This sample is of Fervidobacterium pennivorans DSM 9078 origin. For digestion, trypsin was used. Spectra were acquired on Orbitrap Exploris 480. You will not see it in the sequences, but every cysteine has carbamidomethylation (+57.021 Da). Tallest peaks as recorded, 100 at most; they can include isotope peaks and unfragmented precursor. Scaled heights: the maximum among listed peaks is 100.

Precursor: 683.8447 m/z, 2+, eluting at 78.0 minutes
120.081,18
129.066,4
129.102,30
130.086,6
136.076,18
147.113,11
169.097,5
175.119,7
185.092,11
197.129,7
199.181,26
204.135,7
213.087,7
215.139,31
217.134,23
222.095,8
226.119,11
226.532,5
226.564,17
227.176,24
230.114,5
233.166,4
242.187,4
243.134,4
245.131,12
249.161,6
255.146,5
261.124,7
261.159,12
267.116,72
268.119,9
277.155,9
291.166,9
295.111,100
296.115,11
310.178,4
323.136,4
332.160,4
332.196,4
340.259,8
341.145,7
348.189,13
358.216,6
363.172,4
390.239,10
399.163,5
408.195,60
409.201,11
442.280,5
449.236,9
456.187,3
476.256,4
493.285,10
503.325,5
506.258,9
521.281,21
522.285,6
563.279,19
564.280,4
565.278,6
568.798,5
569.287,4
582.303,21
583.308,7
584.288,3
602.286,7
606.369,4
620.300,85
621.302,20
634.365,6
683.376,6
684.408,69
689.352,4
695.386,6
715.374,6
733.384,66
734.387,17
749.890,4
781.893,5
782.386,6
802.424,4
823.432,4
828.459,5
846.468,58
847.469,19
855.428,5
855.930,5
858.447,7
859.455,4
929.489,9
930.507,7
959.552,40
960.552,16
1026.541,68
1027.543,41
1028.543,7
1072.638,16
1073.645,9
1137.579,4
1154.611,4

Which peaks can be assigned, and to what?
y1 +R 175.119 | y4 +PYF 582.303 | y5 +I 695.386 | y6 +Y 858.447 | y7 +A 929.489 | y8 +P 1026.541 | y9 +Q 1154.611 | b2 +DP 213.087 | b3 +Q 341.145 | y4-NH3 565.278 | y9-NH3 1137.579 | y9-NH3^2 569.287 | b3-H2O 323.136 | a2 185.092 | immonium F 120.081 | immonium Y 136.076 | y4 13C 583.308 | y6 13C 859.455 | y8 13C 1027.543 | y8 13C2 1028.543

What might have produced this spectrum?
DPQPAYIPYFR [99%]

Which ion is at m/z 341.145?
The ion at m/z 341.145 is b3, corresponding to the first 3 residues (DPQ), charge 1+.